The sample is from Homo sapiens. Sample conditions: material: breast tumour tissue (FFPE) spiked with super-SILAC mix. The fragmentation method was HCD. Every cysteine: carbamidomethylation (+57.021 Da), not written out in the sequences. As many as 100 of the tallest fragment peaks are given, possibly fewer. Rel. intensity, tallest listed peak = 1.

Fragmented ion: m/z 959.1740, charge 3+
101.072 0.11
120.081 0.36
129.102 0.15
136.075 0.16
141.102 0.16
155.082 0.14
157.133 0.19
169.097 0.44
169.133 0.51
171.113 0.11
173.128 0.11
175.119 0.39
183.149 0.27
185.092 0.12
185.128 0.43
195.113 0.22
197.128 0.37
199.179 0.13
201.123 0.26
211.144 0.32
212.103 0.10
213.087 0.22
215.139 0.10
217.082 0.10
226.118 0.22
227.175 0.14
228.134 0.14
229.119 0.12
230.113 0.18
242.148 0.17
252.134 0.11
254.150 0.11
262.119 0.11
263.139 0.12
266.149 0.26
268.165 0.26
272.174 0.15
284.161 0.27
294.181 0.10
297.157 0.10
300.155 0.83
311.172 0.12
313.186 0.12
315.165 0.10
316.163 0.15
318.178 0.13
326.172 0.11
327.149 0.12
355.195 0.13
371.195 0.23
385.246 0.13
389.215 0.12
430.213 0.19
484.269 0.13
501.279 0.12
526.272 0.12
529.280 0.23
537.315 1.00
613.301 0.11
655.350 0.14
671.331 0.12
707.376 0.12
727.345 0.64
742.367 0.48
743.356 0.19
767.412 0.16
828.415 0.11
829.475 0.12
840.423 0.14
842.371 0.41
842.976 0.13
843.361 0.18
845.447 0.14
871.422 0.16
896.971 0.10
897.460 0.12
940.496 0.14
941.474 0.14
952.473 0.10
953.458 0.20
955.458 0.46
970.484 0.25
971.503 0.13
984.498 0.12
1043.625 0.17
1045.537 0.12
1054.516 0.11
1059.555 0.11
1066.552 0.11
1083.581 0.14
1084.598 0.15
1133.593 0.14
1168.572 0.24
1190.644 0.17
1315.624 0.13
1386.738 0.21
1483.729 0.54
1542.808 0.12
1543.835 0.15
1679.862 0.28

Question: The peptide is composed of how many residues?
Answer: Length: 29 residues.

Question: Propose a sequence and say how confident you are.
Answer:
1) IADLAGNSEVILPVPAFNVIN(deam)GGSHAGNK (confidence 99%)

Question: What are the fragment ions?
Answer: {"immonium F": 120.081, "y1-H2O": 129.102, "a2": 157.133, "b2": 185.128, "y4++": 195.113, "internal LAG": 242.148, "internal VPA": 268.165, "internal PVP": 294.181, "b3": 300.155, "internal PAF": 316.163, "y3": 318.178, "y7-NH3++": 327.149, "internal ADLA": 371.195, "y4": 389.215, "b5": 484.269, "y5": 526.272, "internal PAFNV": 529.280, "y6": 613.301, "b7": 655.350, "y8": 727.345, "b8": 742.367, "y17++": 840.423, "y9": 842.371, "b9": 871.422, "y18++": 896.971, "b10-H2O": 952.473, "b10-NH3": 953.458, "y10": 955.458, "b10": 970.484, "y11": 1054.516, "b11-NH3": 1066.552, "b11": 1083.581, "y12": 1168.572, "y13": 1315.624, "y15": 1483.729, "b16-NH3": 1543.835, "y17": 1679.862}

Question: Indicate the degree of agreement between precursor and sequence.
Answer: The error is +4.4 ppm, given a calculated m/z of 959.1698.

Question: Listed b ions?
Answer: b2, b3, b5, b7, b8, b9, b10 and b11.